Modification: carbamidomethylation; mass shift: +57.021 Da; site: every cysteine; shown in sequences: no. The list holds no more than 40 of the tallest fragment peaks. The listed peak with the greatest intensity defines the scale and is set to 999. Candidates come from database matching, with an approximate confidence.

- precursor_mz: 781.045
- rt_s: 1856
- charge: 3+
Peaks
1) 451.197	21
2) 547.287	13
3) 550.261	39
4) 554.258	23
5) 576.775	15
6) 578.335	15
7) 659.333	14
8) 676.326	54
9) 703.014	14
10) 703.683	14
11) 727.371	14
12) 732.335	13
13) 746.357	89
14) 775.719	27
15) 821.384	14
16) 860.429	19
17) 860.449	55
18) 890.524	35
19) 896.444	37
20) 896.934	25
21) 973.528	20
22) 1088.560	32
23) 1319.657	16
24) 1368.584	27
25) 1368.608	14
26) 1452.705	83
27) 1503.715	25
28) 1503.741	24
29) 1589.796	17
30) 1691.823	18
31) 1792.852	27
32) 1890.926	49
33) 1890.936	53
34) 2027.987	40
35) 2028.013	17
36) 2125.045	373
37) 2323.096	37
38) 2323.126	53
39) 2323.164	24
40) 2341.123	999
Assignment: SEPHVTTSPSTEDLLAEEKDR
Estimated confidence: firm, 99%
Molecular formula: C97H157N27O40; Monoisotopic mass: 2340.1081 Da; Share of listed intensity explained: 72%; Bond coverage: 10 of 20; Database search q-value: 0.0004; Taxon: Chryseobacterium nematophagum; Precursor neutral mass: 2340.113 Da; Peptide ends: one end was not made by the enzyme; Residues whose order the peaks leave open: S1-E2, S8-E12, L15-A16, E18-R21
Matched peaks: 2341.123 -> precursor; 2125.045 -> y19; 860.449 -> y7; 676.326 -> y5; 1890.926 -> y17; 2027.987 -> y18; 550.261 -> b5; 896.444 -> y16^2+; 1088.560 -> y9; 1368.584 -> b13; 451.197 -> b4; 973.528 -> y8; 1589.796 -> y14; 821.384 -> b8-H2O; 732.335 -> b14-H2O^2+; 547.287 -> y4

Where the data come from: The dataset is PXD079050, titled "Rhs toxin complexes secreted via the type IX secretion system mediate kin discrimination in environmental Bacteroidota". The sample derives from Chryseobacterium nematophagum. Conditions of this sample: material: culture supernatant (secreted proteins); genotype: wild type; time: overnight culture; extract: TCA precipitation. The digesting enzyme was trypsin. Instrument for these spectra: timsTOF HT.